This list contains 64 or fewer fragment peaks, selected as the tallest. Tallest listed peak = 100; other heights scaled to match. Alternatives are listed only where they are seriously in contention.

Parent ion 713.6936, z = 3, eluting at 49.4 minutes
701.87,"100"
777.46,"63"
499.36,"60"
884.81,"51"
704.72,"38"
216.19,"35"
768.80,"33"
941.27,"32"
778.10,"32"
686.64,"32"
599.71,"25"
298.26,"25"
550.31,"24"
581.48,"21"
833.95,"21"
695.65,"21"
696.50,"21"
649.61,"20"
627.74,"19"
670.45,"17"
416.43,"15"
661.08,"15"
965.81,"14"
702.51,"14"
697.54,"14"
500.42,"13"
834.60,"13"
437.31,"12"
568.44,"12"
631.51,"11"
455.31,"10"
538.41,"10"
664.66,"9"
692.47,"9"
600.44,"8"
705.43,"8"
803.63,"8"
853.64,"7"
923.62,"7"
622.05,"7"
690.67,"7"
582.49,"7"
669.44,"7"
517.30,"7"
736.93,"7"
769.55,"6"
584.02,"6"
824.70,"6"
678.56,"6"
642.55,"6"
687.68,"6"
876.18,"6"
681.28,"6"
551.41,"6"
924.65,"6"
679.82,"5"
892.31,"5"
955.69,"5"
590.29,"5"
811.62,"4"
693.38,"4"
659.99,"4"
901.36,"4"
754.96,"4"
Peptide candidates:
1. EEITIQQVHEETANTIQR (prob. 0.99)
Precursor error: -0.7 ppm
Share of listed intensity explained: 29%
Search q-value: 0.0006
Species: Mus musculus
Peak annotations: y3 at 416.43, b4-H2O at 455.31, y4 at 517.30, b5-H2O at 568.44, y10^2 at 599.71, y5 at 631.51, y11^2 at 649.61, y6 at 702.51, b13^2 at 754.96, y13^2 at 777.46, y7 at 803.63, y14^2 at 833.95, y15^2 at 884.81, b8-H2O at 923.62, y16^2 at 941.27

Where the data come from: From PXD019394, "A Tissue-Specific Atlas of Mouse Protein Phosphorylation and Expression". Taxon: Mus musculus. Sample conditions: run type: fraction series; material: brain; extract: whole proteome, in-gel tryptic digest; fraction: 1. Digestion protease: trypsin. Spectra were recorded on LTQ Orbitrap using CID fragmentation. Expect fragment mass errors of up to 0.5 m/z.